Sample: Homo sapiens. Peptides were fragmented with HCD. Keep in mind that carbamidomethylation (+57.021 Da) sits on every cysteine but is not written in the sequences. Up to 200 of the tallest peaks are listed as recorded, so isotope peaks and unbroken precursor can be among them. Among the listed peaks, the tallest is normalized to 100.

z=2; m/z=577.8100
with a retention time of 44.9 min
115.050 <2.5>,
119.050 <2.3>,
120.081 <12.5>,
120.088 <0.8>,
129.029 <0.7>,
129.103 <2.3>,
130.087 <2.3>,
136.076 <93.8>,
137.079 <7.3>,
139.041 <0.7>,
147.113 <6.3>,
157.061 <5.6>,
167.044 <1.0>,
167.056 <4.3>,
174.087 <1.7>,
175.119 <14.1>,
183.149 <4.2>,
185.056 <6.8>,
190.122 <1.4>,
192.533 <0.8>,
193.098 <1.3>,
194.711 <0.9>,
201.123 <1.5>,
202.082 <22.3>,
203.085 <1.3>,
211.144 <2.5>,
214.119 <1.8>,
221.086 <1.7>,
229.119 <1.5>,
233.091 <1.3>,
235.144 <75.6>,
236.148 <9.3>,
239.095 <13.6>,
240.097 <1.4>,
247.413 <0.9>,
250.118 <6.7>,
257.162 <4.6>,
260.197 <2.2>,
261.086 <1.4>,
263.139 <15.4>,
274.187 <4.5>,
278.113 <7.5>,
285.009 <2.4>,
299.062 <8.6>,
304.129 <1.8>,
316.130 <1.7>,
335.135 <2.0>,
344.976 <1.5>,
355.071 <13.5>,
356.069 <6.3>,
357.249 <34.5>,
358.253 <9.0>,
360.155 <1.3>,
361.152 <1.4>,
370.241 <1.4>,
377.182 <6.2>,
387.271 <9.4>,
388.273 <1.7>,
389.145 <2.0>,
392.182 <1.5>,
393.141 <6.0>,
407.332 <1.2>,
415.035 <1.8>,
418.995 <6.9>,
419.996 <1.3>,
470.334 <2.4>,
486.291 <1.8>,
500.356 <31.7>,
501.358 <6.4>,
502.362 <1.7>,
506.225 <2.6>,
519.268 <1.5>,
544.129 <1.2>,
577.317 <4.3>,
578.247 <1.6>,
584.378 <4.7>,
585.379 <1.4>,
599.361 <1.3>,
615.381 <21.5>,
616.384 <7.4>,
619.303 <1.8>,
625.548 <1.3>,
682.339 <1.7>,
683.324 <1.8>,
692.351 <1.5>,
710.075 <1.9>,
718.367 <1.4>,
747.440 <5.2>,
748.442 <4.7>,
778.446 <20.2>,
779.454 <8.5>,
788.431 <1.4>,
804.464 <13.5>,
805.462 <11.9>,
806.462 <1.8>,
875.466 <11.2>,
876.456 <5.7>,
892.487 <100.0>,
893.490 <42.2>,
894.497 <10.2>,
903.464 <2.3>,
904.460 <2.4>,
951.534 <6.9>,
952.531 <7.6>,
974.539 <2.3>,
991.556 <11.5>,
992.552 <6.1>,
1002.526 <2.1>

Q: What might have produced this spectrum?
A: YVNYDIIVR
Probability: 90%

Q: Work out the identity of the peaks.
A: 892.487 (y7), 136.076 (immonium Y), 235.144 (a2), 893.490 (y7+i), 500.356 (y4), 615.381 (y5), 778.446 (y6), 263.139 (b2), 175.119 (y1), 991.556 (y8), 875.466 (y7-NH3), 894.497 (y7+2i), 387.271 (y3), 236.148 (a2+i), 779.454 (y6+i), 278.113 (int. NY), 616.384 (y5+i), 137.079 (immonium Y+i), 250.118 (int. NY-CO), 501.358 (y4+i), 377.182 (b3), 992.552 (y8+i), 393.141 (int. NYD), 257.162 (y2-NH3), 274.187 (y2), 506.225 (int. NYDI), 974.539 (y8-NH3), 214.119 (int. VN), 388.273 (y3+i), 502.362 (y4+2i), 201.123 (int. DI-CO), 229.119 (int. DI), 392.182 (int. YDI), 370.241 (y3-NH3), 360.155 (b3-NH3)

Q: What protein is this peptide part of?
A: Sphingosine 1-phosphate receptor 1 (S1PR1, P21453), residues 19 to 27.